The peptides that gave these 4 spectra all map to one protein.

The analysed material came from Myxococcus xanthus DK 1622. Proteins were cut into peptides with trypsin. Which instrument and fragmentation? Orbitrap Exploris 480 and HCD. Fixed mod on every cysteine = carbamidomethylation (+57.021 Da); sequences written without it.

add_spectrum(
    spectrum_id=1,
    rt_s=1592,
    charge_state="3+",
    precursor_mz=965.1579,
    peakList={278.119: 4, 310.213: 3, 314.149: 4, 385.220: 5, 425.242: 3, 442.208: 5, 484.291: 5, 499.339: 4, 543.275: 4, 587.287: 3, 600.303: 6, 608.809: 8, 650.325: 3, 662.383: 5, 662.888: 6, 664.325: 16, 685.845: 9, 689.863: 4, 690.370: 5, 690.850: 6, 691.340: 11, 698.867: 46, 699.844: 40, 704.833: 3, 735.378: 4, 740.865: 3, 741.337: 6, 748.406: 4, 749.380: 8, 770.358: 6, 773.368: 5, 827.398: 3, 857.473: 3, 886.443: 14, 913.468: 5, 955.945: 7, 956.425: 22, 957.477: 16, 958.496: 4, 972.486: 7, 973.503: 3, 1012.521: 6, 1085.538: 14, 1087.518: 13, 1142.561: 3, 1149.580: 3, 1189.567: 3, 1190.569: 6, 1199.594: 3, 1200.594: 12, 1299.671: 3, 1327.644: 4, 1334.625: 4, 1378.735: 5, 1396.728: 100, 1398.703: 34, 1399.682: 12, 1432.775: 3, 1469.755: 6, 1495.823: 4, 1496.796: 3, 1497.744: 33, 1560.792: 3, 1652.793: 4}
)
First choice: VDRESWLAQGGQAVPVLDCTQVVHTK
Certainty: confident
Assignments: 1396.728: y12; 698.867: y12^2; 699.844: b13^2; 1398.703: b13; 1497.744: b14; 957.477: b8; 664.325: b12^2; 886.443: b7; 1085.538: b9; 1087.518: y9; 1200.594: y10; 691.340: b13-NH3^2; 749.380: b14^2; 972.486: y8; 600.303: b11^2; 690.850: b13-H2O^2; 1469.755: a14; 773.368: b6; 690.370: y12-H2O^2 isotope; 484.291: y4; 1378.735: y12-H2O; 385.220: y3; 748.406: y13^2; 543.275: b9^2; 1495.823: y13; 1327.644: b12; 689.863: y12-H2O^2; 314.149: int(AQGG); 1299.671: y11; 310.213: int(PVL); 1199.594: b11; 425.242: int(PVLD); 587.287: b5; 1142.561: b10; 740.865: b14-NH3^2

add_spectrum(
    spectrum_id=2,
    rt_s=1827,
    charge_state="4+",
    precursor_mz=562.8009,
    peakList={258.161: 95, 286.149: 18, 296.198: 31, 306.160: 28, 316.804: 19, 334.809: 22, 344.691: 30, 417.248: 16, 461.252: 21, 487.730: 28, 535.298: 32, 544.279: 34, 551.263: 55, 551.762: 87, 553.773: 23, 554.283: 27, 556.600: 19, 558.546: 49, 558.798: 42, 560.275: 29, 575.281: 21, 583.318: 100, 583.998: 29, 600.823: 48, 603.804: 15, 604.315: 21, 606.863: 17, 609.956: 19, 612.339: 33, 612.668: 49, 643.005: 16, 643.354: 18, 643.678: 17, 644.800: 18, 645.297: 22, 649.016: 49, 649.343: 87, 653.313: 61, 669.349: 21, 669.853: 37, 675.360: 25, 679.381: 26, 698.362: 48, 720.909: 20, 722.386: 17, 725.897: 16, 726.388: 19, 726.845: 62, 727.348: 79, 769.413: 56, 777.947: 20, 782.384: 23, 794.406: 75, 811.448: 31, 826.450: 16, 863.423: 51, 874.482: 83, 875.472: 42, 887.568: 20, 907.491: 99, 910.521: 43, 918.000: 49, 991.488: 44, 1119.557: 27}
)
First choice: WVQSPLSLHIGNLDLDRER
Certainty: confident
Assignments: 583.318: y15^3; 258.161: a2; 874.482: y15^2; 769.413: y13^2; 558.546: p-NH3^4; 612.668: y16^3 isotope; 918.000: y16^2; 649.016: b17^3; 600.823: y10^2; 558.798: p-NH3^4 isotope; 544.279: y9^2; 612.339: y16^3; 344.691: y5^2; 669.349: y11^2; 575.281: y4; 286.149: y2-H2O; 725.897: y12^2
Probably co-isolated: SMLDYVLER/2 at m/z 563.28, with 417.248: y3; 679.381: y5; 794.406: y6; 907.491: y7

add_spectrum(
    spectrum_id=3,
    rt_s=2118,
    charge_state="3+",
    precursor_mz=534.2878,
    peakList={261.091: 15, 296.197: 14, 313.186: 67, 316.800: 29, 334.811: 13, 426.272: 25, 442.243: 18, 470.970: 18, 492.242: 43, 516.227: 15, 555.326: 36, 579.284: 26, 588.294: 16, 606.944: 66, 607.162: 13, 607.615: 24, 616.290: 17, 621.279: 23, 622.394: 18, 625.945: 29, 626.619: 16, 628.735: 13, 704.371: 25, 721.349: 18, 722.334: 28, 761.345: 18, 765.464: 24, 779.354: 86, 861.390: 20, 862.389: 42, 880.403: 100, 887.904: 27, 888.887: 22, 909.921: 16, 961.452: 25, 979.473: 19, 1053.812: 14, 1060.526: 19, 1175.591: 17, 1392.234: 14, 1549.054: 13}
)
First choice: ALQLPVVTGTEWMR
Certainty: confident
Assignments: 880.403: y7; 779.354: y6; 313.186: b3; 492.242: y3; 862.389: y7-H2O; 722.334: y5; 579.284: y10-H2O^2; 426.272: b4; 961.452: y8-H2O; 621.279: y4; 1060.526: y9-H2O; 979.473: y8; 622.394: b6; 761.345: y6-H2O; 1175.591: y10; 588.294: y10^2; 296.197: int(PVV)

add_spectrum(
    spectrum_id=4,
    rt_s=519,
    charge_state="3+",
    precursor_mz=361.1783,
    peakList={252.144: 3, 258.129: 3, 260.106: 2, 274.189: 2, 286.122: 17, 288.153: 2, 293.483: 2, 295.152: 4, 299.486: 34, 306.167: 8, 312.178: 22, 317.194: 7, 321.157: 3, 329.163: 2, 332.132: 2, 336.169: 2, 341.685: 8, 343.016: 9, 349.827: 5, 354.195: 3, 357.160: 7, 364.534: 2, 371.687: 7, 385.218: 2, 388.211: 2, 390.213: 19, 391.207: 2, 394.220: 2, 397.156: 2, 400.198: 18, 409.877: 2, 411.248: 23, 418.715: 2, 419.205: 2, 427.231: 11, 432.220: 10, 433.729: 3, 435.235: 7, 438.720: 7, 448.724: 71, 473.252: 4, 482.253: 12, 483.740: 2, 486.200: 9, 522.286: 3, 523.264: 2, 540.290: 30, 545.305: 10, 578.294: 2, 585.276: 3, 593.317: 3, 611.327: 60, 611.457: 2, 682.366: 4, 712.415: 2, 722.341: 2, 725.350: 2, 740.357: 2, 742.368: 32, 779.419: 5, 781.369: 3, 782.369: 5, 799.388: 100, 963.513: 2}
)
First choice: GQPGMAEVHR
Certainty: confident
Assignments: 799.388: y7; 448.724: y8^2; 611.327: y5; 299.486: y8^3; 742.368: y6; 540.290: y4; 411.248: y3; 312.178: y2; 400.198: y7^2; 286.122: int(PGM); 486.200: int(PGMAE); 306.167: y5^2; 357.160: int(PGMA); 371.687: y6^2; 782.369: y7-NH3; 295.152: y2-NH3; 593.317: y5-H2O; 394.220: y3-NH3; 260.106: int(GMA); 523.264: y4-NH3

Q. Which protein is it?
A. Glutamine-dependent NAD(+) synthetase (nadE, Q1CXA5).

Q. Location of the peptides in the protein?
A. GQPGMAEVHR (131-140), VDRESWLAQGGQAVPVLDCTQVVHTK (272-297), WVQSPLSLHIGNLDLDRER (596-614), ALQLPVVTGTEWMR (615-628).

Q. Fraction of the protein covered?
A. That is 69 of 630 residues, so 11%.